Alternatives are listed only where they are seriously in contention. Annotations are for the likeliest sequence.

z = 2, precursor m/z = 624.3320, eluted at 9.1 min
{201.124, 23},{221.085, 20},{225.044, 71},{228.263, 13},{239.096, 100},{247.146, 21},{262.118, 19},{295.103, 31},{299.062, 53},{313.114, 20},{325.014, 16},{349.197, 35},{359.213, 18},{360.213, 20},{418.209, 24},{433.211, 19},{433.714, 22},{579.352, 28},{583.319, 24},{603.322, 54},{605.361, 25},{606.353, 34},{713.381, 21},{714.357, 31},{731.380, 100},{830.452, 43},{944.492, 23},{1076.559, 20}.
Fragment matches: y(5) 603.322, y(6) 731.380, y(7) 830.452, y(8) 944.492, b(4) 418.209, y(6)-NH3 714.357
Top hit: VGFNVQGNEKR
How sure: probable
Calculated mass: 1246.6418 Da | Mass error: +6.1 ppm | Explained intensity: 30% | Backbone bonds with an ion: 4 of 10 | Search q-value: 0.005 | Precursor neutral mass: 1246.649 Da | Stretches of unproven order: V1-F3, G7-R11

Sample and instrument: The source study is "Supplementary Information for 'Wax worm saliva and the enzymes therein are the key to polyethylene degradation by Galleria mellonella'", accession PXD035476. Sample source (organism): Galleria mellonella. Recorded for this sample: material: saliva; time: larva; medium: beeswax. The peptides come from proteins digested with trypsin. The mass spectrometer used for acquisition was Q Exactive HF.